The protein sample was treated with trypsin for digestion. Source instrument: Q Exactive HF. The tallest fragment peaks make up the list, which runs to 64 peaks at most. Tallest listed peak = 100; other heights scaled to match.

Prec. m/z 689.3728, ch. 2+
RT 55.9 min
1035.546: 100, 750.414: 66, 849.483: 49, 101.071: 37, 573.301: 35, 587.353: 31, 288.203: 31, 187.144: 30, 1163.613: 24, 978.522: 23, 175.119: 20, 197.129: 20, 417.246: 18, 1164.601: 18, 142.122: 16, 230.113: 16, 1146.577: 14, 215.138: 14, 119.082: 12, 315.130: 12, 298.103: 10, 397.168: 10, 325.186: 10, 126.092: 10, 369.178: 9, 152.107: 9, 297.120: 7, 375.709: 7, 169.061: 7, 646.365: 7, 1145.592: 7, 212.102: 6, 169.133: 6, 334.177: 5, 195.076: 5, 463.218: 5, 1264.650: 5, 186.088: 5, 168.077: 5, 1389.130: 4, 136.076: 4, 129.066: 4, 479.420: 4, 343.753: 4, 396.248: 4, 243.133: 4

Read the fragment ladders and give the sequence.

The precursor appears at m/z 689.3728 with charge 2+; its neutral mass is 1376.731 Da.

y series | from C-terminus | start H2O + H+ (19.018):
y1 175.119: +156.101 = R
y2 288.203: +113.084 = L/I
y3 417.246: +129.043 = E
y? 587.353: +170.107 = a gap that fits A + V, or G + L/I (order open)
y? 750.414: +163.061 = Y
y? 849.483: +99.069 = V
y? 978.522: +129.039 = E
y? 1035.546: +57.024 = G
y? 1163.613: +128.067 = Q
y? 1264.650: +101.037 = T
Beyond the last y ion, up to the whole peptide (MH+): 113.09 = L/I

From these steps alone: LTQGEVY[gap 170.107]ELR. Any L could be I.

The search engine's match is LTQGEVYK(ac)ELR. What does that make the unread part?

- K(ac): calculated 170.106, observed 170.107
Whole peptide: calculated 1376.730 Da, measured 1376.731.

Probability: 99%
Peaks accounted for: 175.12 y1, 288.20 y2, 417.25 y3, 587.35 y4, 750.41 y5, 375.71 y5++, 849.48 y6, 978.52 y7, 1035.55 y8, 1163.61 y9, 1264.65 y10, 215.14 b2, 1145.59 y9-H2O, 1146.58 y9-NH3, 573.30 y9-H2O++, 197.13 b2-H2O, 325.19 b3-H2O, 187.14 a2, 186.09 QG internal, 212.10 TQ-H2O internal, 230.11 TQ internal, 243.13 EL internal, 297.12 QGE-H2O internal, 315.13 QGE internal, 334.18 YK(ac) internal, 463.22 YK(ac)E internal, 101.07 imm Q, 126.09 imm K(ac)-NH3, 136.08 imm Y